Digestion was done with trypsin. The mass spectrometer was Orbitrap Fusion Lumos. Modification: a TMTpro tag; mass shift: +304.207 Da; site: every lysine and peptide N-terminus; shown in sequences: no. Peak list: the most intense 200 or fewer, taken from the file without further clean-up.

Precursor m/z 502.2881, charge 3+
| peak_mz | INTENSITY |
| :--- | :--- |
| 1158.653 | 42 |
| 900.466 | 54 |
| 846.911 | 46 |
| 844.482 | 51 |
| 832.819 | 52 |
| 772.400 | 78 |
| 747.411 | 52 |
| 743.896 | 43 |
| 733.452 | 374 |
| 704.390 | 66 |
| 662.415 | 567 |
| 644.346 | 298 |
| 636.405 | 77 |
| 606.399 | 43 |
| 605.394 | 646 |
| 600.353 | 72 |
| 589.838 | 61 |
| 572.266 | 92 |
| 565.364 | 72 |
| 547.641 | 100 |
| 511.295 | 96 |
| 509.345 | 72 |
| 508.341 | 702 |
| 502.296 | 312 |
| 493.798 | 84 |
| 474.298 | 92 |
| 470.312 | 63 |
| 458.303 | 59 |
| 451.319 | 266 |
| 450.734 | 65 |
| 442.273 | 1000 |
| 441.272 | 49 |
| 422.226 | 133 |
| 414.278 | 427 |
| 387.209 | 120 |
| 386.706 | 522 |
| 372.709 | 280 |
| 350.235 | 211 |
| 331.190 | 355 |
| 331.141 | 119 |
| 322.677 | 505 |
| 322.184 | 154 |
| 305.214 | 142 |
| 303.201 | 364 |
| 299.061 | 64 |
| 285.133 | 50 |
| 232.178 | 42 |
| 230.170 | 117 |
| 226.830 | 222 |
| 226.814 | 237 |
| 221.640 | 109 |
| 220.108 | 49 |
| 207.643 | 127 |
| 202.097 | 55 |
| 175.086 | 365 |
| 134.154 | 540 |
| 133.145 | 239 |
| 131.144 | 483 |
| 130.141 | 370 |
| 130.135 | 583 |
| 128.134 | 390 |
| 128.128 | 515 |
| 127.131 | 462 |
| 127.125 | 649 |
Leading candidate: HW[Oxidation]QAGPGK (prob. 0.90)
Mods: oxidation on W2 | Error: -1.2 ppm | Cleavages seen: 7 of 7 | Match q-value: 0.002 | Neutral mass: 1503.842 Da | Order not shown by the fragments: none
Annotation:
  127.125 reporter ion
  127.131 reporter ion
  128.128 reporter ion
  128.134 reporter ion
  130.135 reporter ion
  130.141 reporter ion
  131.144 reporter ion
  133.145 reporter ion
  134.154 reporter ion
  221.640 b1^2
  303.201 y3^2
  305.214 cleaved tag
  322.677 b2^2
  331.141 int(W[Oxidation]Q)
  386.706 b3^2
  387.209 b3^2 13C
  414.278 a1
  422.226 b4^2
  442.273 b1
  450.734 b5^2
  451.319 y1
  508.341 y2
  509.345 y2 13C
  605.394 y3
  606.399 y3 13C
  644.346 b2
  662.415 y4
  733.452 y5
  772.400 b3
  844.482 y6-NH3
  900.466 b5